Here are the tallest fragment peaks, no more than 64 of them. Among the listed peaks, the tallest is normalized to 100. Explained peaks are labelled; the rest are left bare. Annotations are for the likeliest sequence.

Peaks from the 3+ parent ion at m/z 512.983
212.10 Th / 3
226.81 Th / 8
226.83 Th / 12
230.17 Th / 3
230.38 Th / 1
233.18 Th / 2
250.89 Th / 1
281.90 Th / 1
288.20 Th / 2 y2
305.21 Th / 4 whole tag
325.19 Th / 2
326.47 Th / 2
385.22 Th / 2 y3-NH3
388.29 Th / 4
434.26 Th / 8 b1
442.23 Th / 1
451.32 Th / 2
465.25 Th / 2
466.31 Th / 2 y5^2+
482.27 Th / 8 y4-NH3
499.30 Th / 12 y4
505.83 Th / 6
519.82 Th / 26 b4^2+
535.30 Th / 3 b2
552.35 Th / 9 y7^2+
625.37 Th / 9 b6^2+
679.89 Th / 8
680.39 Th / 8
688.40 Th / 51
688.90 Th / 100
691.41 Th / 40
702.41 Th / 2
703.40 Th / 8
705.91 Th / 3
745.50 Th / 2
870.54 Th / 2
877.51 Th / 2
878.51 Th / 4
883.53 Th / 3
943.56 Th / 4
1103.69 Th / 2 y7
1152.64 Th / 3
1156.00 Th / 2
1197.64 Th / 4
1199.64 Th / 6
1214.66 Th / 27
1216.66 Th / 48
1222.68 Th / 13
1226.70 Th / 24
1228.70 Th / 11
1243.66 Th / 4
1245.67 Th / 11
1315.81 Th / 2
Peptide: (+304.21)-ETAK(+304.21)PNLR
Confidence: firm, 99%
Modified residues: a TMTpro tag on the N-terminus and a TMTpro tag on K4
Elemental formula: C55[13C]14H119N15[15N]4O19
Calculated mass: 1535.9281 Da
Share of listed intensity explained: 17%
Cleavages seen: 5 of 7
Source protein: Flagellar motor protein MotB (motB, Q6MIX5)
Position in protein: 125-132
Organism: Bdellovibrio bacteriovorus
Neutral mass: 1535.927 Da
Order not fixed by the main ion series: P5-N6, L7-R8

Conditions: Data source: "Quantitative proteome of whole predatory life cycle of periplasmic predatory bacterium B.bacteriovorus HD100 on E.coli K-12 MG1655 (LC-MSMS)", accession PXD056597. Biological source: Bdellovibrio bacteriovorus HD100. Sample details: strain: HD100 and K-12 MG1655; material: cell pellet; genotype: wild type; medium: Ca/HEPES buffer. Proteins were cut into peptides with trypsin. Spectra were acquired on Orbitrap Fusion Lumos.